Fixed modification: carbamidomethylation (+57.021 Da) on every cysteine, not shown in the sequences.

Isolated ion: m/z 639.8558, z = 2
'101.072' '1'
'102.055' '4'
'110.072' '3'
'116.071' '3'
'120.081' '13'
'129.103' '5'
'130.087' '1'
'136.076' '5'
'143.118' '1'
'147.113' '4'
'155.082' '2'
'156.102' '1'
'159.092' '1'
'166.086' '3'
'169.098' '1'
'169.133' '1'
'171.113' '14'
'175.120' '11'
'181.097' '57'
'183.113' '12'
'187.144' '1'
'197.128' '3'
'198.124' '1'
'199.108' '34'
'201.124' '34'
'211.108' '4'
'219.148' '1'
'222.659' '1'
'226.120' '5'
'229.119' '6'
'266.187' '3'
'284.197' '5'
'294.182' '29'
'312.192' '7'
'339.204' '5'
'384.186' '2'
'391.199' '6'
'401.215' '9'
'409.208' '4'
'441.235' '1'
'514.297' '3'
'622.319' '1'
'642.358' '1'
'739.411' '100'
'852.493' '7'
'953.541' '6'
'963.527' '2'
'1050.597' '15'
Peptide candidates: {"EVPTIPQIPER": 0.99}
Calculated mass: 1277.6980 Da | Backbone bonds with an ion: 8 of 10 | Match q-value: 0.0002 | Protein's organism: Sordaria macrospora | Neutral mass: 1277.697 Da
Peaks accounted for: immonium Q (101.072), a(1) (102.055), VP-CO internal (169.133), PT-CO internal (171.113), y(1) (175.120), PT-H2O internal (181.097), VP internal (197.128), PQ-CO internal (198.124), PT internal (199.108), a(2) (201.124), b(2)-H2O (211.108), PQ internal (226.120), b(2) (229.119), PTI-H2O internal (294.182), PTI internal (312.192), IPQ internal (339.204), y(3)-NH3 (384.186), y(3) (401.215), b(4)-H2O (409.208), y(4) (514.297), y(5) (642.358), y(6) (739.411), y(7) (852.493), y(8) (953.541), y(9) (1050.597)

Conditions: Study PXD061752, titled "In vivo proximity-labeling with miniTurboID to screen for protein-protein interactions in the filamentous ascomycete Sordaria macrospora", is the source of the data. Taxon: Sordaria macrospora. Sample details: material: mycelium, biotin affinity-enriched proteins; medium: Biomalt maize medium. The protease here was trypsin. The spectra were recorded on Q Exactive HF. Processing: isotope clusters collapsed and converted to charge 1; other peaks left as measured.